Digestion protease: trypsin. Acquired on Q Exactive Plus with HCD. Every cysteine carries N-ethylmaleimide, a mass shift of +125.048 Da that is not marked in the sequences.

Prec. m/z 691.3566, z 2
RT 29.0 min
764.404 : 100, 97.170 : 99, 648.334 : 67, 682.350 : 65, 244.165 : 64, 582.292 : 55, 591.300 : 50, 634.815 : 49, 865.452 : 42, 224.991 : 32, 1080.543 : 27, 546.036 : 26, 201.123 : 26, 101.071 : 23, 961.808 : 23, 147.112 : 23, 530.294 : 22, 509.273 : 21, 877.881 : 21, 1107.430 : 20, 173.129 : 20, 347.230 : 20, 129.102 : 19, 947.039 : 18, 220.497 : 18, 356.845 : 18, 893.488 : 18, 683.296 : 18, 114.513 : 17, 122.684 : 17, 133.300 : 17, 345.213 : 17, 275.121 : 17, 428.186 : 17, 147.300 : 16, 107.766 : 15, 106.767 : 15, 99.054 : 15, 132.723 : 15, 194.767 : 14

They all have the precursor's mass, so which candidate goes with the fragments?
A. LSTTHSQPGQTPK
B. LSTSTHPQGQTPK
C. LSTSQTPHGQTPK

LSTSQTPHGQTPK, candidate C. Looking at matched b and y ions, we get 8 for A, 8 for B and 10 for C.

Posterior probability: 99%
Fragment matches:
- 101.071: imm Q
- 129.102: y(1)-H2O
- 147.112: y(1)
- 173.129: a(2)
- 201.123: b(2)
- 244.165: y(2)
- 345.213: y(3)
- 530.294: y(5)
- 582.292: y(11)-H2O(2+)
- 591.300: y(11)(2+)
- 634.815: y(12)(2+)
- 682.350: precursor-H2O(2+)
- 764.404: y(7)
- 865.452: y(8)
- 1080.543: y(10)